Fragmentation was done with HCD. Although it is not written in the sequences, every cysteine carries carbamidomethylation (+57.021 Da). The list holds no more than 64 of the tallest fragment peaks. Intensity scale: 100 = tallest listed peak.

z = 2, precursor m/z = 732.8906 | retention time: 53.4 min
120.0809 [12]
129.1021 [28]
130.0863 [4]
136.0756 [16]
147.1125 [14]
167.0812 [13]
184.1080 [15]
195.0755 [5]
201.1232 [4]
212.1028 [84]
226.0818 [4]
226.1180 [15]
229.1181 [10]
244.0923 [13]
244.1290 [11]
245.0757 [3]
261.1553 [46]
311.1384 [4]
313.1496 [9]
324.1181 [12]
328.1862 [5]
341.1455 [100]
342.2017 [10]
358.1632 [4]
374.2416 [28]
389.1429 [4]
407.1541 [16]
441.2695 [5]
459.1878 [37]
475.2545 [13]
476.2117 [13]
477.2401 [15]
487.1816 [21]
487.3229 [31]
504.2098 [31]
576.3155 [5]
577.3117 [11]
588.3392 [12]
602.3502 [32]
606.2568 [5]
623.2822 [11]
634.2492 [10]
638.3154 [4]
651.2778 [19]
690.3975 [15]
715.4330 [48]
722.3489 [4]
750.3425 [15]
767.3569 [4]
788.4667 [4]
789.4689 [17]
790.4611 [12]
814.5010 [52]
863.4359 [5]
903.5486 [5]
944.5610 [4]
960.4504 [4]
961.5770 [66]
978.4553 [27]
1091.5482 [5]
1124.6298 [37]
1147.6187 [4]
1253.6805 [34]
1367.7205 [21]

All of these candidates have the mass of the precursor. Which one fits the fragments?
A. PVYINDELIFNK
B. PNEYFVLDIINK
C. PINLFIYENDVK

Option B. Matched fragment ions of the b and y series: 3 for A, 19 for B and 4 for C.

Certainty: 99%
Annotated peaks:
147.11  y_1
261.16  y_2
374.24  y_3
487.32  y_4
602.35  y_5
715.43  y_6
814.50  y_7
961.58  y_8
1124.63  y_9
1253.68  y_10
1367.72  y_11
212.10  b_2
341.15  b_3
504.21  b_4
651.28  b_5
750.34  b_6
863.44  b_7
978.46  b_8
1091.55  b_9
129.10  y_1-H2O
130.09  y_1-NH3
244.13  y_2-NH3
195.08  b_2-NH3
324.12  b_3-NH3
487.18  b_4-NH3
634.25  b_5-NH3
960.45  b_8-H2O
184.11  a_2
313.15  a_3
476.21  a_4
623.28  a_5
722.35  a_6
201.12  internal LD-CO
226.08  internal NE-H2O
229.12  internal LD
244.09  internal NE
311.14  internal YF
328.19  internal VLD
342.20  internal LDI
389.14  internal NEY-H2O
407.15  internal NEY
441.27  internal VLDI
475.25  internal FVLD
120.08  F immonium
136.08  Y immonium